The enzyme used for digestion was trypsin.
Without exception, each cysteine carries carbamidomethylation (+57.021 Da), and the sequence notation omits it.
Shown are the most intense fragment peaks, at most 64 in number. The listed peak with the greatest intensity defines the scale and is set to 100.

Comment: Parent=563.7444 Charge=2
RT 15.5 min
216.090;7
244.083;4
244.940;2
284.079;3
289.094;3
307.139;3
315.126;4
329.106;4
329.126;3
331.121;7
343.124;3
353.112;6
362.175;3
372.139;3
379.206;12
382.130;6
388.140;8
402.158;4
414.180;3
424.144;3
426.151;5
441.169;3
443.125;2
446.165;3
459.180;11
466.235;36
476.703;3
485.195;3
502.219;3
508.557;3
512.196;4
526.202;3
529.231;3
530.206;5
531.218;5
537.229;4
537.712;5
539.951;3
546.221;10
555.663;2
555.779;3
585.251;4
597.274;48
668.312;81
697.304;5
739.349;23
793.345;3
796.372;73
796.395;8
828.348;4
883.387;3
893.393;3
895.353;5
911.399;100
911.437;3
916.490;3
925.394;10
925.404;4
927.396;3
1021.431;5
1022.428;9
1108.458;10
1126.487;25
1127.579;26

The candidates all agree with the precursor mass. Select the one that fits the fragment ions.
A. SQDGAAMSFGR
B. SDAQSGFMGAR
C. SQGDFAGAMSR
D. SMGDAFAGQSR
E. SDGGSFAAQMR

Best fit: A
b and y ions that find a matching peak: 11 for A, 2 for B, 3 for C, 0 for D and 0 for E.

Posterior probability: 99%
Ions assigned: y3 = 379.206, y4 = 466.235, y5 = 597.274, y6 = 668.312, y7 = 739.349, y8 = 796.372, y9 = 911.399, b3 = 331.121, b4 = 388.140, b5 = 459.180, b9 = 895.353, y3-NH3 = 362.175, y9-H2O = 893.393, y10-H2O = 1021.431, y10-NH3 = 1022.428, b5-H2O = 441.169, prec = 1126.487, DGAA internal = 315.126